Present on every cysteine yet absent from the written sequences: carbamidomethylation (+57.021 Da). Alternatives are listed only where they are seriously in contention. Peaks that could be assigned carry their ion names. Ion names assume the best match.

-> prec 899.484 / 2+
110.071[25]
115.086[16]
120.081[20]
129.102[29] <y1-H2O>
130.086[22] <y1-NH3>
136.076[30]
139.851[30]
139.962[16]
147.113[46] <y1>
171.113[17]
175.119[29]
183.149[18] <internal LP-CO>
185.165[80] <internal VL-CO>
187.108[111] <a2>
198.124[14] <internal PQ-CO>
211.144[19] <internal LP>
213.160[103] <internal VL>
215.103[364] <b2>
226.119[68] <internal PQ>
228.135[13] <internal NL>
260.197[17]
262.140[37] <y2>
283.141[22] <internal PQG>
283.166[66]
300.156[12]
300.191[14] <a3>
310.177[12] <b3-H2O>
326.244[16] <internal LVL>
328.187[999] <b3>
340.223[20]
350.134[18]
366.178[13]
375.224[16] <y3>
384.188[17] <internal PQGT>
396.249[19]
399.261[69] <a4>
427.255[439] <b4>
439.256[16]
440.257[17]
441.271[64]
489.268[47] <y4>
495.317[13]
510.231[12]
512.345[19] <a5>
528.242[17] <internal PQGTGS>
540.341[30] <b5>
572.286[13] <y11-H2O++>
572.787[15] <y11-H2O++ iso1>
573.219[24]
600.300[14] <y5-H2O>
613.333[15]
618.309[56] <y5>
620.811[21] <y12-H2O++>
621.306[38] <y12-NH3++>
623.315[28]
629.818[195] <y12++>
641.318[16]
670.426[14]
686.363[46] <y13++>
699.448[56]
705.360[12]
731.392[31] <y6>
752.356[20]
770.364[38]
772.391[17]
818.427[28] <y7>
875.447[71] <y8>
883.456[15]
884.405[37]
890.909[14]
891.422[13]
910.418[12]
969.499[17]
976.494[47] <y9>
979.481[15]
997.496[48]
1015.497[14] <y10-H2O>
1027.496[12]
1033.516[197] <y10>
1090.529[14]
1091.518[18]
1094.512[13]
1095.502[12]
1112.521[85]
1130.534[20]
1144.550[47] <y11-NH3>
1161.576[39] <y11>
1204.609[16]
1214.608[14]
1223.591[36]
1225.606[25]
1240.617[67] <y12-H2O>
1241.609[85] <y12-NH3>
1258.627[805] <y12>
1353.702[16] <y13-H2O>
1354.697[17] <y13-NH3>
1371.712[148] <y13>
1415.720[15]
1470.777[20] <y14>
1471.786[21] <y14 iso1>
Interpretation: DVLVLPQGTGSIENLDK
Estimated probability: 0.99
Mods: none
Molecular formula: C78H132N20O28
Backbone bonds with an ion: 15 of 16
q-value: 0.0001
Protein: Porphobilinogen deaminase (hemC, A0A857DMG3)
Order not shown by the fragments: D1-V2

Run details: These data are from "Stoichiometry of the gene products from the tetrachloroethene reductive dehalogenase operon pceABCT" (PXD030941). This one is from Dehalobacter restrictus. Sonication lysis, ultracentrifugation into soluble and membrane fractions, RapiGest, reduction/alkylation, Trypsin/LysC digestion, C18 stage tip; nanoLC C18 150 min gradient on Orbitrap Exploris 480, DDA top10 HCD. The proteins had been digested by trypsin. Precursors were fragmented using HCD; instrument: Orbitrap Exploris 480.